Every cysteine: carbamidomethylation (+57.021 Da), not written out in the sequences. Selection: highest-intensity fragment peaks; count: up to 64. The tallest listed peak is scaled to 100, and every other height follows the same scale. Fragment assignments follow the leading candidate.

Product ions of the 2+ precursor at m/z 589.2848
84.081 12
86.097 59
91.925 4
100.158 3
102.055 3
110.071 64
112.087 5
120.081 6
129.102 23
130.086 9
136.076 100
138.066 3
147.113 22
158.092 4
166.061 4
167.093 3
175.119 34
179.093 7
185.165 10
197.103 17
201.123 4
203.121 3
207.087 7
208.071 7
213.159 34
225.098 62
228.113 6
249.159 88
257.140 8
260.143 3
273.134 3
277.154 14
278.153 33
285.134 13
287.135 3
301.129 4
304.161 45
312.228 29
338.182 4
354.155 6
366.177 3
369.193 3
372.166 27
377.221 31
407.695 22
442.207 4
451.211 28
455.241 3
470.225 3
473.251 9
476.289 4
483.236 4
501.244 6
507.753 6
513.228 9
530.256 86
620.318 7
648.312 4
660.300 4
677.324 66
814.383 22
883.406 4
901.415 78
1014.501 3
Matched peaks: y1 +R = 175.119, y2 +E = 304.161, y4 +PE = 530.256, y5 +F = 677.324, y6 +H = 814.383, y6++ = 407.695, y7 +S = 901.415, y7++ = 451.211, y8 +I = 1014.501, y8++ = 507.753, b2 +YI = 277.154, b4 +SH = 501.244, b5 +F = 648.312, y1-NH3 = 158.092, y2-NH3 = 287.135, y4-NH3 = 513.228, y5-NH3 = 660.300, y7-H2O = 883.406, y7-H2O++ = 442.207, b4-H2O = 483.236, a2 = 249.159, a4 = 473.251, a5 = 620.318, SH-CO internal = 197.103, IS internal = 201.123, SH-H2O internal = 207.087, SH internal = 225.098, HF-CO internal = 257.140, HF internal = 285.134, ISH internal = 338.182, SHF-H2O internal = 354.155, SHF internal = 372.166, imm. L/I = 86.097, imm. E = 102.055, imm. H = 110.071, imm. R-NH3 = 112.087, imm. F = 120.081, imm. Y = 136.076
Likeliest peptide: YISHFPEER
Chance of being right: 99%
Mods: none
Elemental formula: C54H76N14O16
Precursor error: -1.1 ppm
Bond coverage: 7 of 8
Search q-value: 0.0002
Measured neutral mass: 1176.555 Da

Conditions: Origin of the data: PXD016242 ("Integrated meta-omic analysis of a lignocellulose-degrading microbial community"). Sample details: organism: SEM1b microbial consortium (Ruminiclostridium thermocellum, Coprothermobacter proteolyticus, Methanothermobacter thermautotrophicus and others); material: cells from culture; medium: spruce cellulose medium; time: 13 h. Proteins were cut into peptides with trypsin. Spectra were recorded on Q Exactive using HCD fragmentation.